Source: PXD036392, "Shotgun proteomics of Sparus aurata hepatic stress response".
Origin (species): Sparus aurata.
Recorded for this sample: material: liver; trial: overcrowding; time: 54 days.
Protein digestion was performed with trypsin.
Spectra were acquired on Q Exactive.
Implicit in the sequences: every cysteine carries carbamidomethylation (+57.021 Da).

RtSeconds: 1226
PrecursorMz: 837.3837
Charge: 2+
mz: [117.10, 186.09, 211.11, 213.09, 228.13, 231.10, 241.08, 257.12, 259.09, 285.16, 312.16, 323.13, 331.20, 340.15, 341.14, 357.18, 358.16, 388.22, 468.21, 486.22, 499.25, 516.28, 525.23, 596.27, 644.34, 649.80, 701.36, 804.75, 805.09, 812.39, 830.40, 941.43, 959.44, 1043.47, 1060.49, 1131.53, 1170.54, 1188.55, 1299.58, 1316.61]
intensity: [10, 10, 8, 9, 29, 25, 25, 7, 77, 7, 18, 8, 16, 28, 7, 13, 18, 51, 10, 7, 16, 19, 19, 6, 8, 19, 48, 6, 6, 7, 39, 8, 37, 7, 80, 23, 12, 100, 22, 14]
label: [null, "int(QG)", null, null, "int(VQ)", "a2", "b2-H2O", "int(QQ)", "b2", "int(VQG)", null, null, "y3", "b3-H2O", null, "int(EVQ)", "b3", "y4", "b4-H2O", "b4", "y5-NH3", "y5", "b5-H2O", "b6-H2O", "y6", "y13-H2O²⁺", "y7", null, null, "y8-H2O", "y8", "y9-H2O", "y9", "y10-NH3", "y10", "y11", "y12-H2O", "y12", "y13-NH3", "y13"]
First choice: EEVQGATEEGQQGPSK - 0.99
Mods: none | Theoretical neutral mass: 1672.7540 Da